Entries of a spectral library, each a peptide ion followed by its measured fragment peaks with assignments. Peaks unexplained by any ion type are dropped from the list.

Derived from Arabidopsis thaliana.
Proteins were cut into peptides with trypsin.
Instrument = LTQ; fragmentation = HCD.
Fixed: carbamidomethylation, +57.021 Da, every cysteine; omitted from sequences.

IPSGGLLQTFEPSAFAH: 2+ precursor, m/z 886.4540
110.071[294] imm H
120.081[146] imm F
156.076[999] y1+
183.149[149] a2+
185.092[103] int. PS
209.104[65] y2-H2O+
211.144[122] b2+
227.116[338] y2+
298.176[68] b3+
299.135[134] int. PSGG
374.181[158] y3+
384.223[159] a5+
412.218[328] b5+
445.219[65] y4+
474.235[86] int. PSAFA
497.307[245] a6+
525.303[342] b6+
610.394[69] a7+
629.303[524] y6+
638.387[83] b7+
740.330[64] y7-H2O+
758.345[86] y7+
829.910[169] y16++
905.414[102] y8+
1006.462[195] y9+
1117.497[134] y10-NH3+
1134.518[83] y10+
1143.601[96] b11+
1247.600[115] y11+
Match probability: 99%

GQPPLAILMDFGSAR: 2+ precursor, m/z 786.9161
120.081[124] imm F
169.061[73] b2-NH3+
175.119[55] y1+
186.087[179] b2+
282.180[59] int. PLA
308.196[74] int. PPL
379.233[89] int. PPLA
537.278[117] y5+
645.847[66] y12++
694.373[999] y13++
783.346[90] y7+
896.430[137] y8+
1009.513[87] y9+
1080.547[83] y10+
1290.692[102] y12+
1387.741[60] y13+
Match probability: 99%

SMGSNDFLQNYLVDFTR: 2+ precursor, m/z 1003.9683
120.081[172] imm F
136.076[135] imm Y
175.119[325] y1+
191.085[320] a2+
219.080[261] b2+
230.077[108] int. ND
276.101[178] b3+
276.166[295] y2+
317.108[101] int. SND
374.130[270] int. GSND
377.145[109] int. NDF
423.234[683] y3+
538.262[999] y4+
574.192[131] b6-H2O+
575.177[212] b6-NH3+
592.202[122] b6+
637.330[553] y5+
722.242[104] b7-NH3+
750.414[501] y6+
913.478[353] y7+
1027.520[670] y8+
1138.555[207] y9-NH3+
1155.579[676] y9+
1268.663[518] y10+
1415.732[214] y11+
1530.756[131] y12+
Match probability: 99%